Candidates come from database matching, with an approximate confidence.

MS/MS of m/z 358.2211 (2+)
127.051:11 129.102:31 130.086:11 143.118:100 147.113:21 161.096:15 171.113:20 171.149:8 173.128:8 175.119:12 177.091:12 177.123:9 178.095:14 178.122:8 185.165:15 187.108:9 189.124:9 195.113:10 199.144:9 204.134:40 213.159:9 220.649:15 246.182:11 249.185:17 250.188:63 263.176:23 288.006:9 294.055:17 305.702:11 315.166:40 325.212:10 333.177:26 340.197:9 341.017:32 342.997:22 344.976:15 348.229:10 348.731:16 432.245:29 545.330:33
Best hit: GLLVEGK (almost certain, 99%)
Modifications: none
Backbone bonds with an ion: 5 of 6
Precursor neutral mass: 714.428 Da
Residues whose order the peaks leave open: G1-L2
Fragment assignments: 147.11 -> y1, 204.13 -> y2, 333.18 -> y3, 432.25 -> y4, 545.33 -> y5, 171.11 -> b2, 129.10 -> y1-H2O, 130.09 -> y1-NH3, 187.11 -> y2-NH3, 315.17 -> y3-H2O, 143.12 -> a2, 185.17 -> int. LV-CO, 213.16 -> int. LV

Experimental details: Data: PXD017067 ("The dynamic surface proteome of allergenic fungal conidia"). Digest: trypsin. Instrument: Q Exactive.